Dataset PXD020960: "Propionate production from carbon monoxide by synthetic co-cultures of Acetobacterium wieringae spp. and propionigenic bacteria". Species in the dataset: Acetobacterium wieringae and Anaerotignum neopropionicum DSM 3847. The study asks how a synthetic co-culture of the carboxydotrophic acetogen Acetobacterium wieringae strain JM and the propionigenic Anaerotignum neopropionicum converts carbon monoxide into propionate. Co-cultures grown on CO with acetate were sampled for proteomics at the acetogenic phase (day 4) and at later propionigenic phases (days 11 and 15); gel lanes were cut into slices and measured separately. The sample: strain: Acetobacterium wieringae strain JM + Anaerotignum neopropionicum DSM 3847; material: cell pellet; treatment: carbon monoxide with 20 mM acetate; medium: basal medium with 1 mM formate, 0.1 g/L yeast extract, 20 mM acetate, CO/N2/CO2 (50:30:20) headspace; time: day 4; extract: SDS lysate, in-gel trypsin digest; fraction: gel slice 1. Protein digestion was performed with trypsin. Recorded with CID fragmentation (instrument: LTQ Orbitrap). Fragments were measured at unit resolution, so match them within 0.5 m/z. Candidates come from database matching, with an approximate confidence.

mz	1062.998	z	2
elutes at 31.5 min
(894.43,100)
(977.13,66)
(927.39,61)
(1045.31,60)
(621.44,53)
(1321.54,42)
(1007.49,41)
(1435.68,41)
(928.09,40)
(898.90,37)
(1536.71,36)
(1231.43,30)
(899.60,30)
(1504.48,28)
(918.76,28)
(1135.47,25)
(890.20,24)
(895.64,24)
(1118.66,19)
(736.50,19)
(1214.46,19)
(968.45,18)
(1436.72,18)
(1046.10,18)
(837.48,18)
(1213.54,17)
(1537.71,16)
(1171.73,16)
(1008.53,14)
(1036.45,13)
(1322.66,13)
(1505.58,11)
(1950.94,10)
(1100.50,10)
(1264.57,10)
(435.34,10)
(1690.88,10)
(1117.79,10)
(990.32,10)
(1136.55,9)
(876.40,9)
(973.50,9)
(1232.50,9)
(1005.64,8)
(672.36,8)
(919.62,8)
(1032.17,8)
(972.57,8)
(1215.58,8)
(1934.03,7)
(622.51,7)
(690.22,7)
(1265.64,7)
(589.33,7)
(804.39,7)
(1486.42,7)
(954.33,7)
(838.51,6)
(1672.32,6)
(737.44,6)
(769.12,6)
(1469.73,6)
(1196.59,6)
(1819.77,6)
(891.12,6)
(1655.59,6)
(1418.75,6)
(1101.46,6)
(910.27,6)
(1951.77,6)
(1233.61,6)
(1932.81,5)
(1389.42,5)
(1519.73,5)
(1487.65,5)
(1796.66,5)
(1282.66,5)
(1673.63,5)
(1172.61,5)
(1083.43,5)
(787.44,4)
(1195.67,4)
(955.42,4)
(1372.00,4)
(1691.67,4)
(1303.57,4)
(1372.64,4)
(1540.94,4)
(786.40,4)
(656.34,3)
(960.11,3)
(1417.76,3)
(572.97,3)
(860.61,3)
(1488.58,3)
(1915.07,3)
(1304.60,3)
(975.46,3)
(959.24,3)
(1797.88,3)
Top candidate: GDVGPYTNGEQLGTDGEFLR 99%
Modified residues: none; Formula: C91H137N25O34; Monoisotopic mass: 2123.9760 Da; Backbone bonds with an ion: 15 of 19; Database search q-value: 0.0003; Protein: Clostridial hydrophobic W (FXB42_07820, A0A5D0WNU2); Species: Acetobacterium wieringae; Neutral mass: 2123.981 Da; Order taken from the database: G1-D2, P5-Y6, G16-E17, F18-L19
Matched peaks: {"y(3)": 435.34, "b(6)": 589.33, "y(5)": 621.44, "y(5) 13C": 622.51, "b(7)-H2O": 672.36, "b(7)": 690.22, "y(6)": 736.50, "y(6) 13C": 737.44, "b(8)-H2O": 786.40, "b(8)-NH3": 787.44, "b(8)": 804.39, "y(7)": 837.48, "y(7) 13C": 838.51, "y(8)-H2O": 876.40, "y(16)-H2O 2+": 890.20, "y(8)": 894.43, "y(16) 2+": 898.90, "y(17) 2+": 927.39, "b(10)-H2O": 972.57, "b(10)-NH3": 973.50, "y(18) 2+": 977.13, "b(10)": 990.32, "y(9)": 1007.49, "y(9) 13C": 1008.53, "b(11)-H2O": 1100.50, "b(11) or y(10)-NH3": 1118.66, "y(10)": 1135.47, "y(10) 13C": 1136.55, "b(12)-H2O": 1213.54, "b(12)-NH3": 1214.46, "b(12)-NH3 13C": 1215.58, "b(12)": 1231.43, "b(12) 13C": 1232.50, "y(11)": 1264.57, "y(11) 13C": 1265.64, "y(12)-H2O": 1303.57, "y(12)": 1321.54, "y(12) 13C": 1322.66, "b(14)-NH3": 1372.64, "y(13)-H2O": 1417.76, "y(13)-NH3": 1418.75, "y(13)": 1435.68, "y(13) 13C": 1436.72, "b(15)": 1504.48, "b(15) 13C": 1505.58, "y(14)-NH3": 1519.73, "y(14)": 1536.71, "y(14) 13C": 1537.71, "b(17)-NH3": 1673.63, "b(17)": 1690.88, "b(18)-H2O": 1819.77, "b(19)-H2O": 1932.81, "b(19)": 1950.94, "b(19) 13C": 1951.77}